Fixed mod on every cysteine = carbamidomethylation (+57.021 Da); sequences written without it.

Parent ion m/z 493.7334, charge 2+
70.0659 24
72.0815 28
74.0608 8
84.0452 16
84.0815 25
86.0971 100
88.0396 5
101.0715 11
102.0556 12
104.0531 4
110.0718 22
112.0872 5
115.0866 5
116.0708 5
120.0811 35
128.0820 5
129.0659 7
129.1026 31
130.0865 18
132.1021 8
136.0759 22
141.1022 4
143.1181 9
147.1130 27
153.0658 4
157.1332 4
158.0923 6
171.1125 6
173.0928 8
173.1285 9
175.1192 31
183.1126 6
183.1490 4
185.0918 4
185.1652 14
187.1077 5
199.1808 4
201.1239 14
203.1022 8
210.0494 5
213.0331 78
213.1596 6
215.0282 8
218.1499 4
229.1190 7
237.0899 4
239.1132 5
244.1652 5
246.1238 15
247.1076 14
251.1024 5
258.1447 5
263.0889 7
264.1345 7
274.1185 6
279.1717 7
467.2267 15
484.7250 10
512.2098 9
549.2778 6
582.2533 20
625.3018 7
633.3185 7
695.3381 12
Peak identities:
mz,ion
175.1192,y1 +R
467.2267,y3 +YE
582.2533,y4 +D
695.3381,y5 +I
158.0923,y1-NH3
274.1185,b2-H2O
101.0715,a1
264.1345,a2
484.7250,p-H2O^2
84.0452,E-H2O immonium
86.0971,L/I immonium
88.0396,D immonium
102.0556,E immonium
112.0872,R-NH3 immonium
136.0759,Y immonium
Shortlist:
* QYIDYER 0.95
Mods: none | Elemental formula: C44H63N11O15 | Precursor error: +1.8 ppm | Matched intensity: 33% | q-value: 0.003 | Source protein: Xenotropic and polytropic retrovirus receptor 1 homolog (CELE_Y39A1A.22, Q9XX10) | Protein positions: 18-24 | Taxon: Caenorhabditis elegans | Precursor neutral mass: 985.452 Da | Order not shown by the fragments: Q1-Y2, Y5-E6

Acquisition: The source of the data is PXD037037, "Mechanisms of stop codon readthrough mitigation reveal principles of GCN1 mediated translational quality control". The study's record names Caenorhabditis elegans and Homo sapiens. Peptides were generated by digestion with trypsin. Spectra were recorded on Q Exactive HF using HCD fragmentation.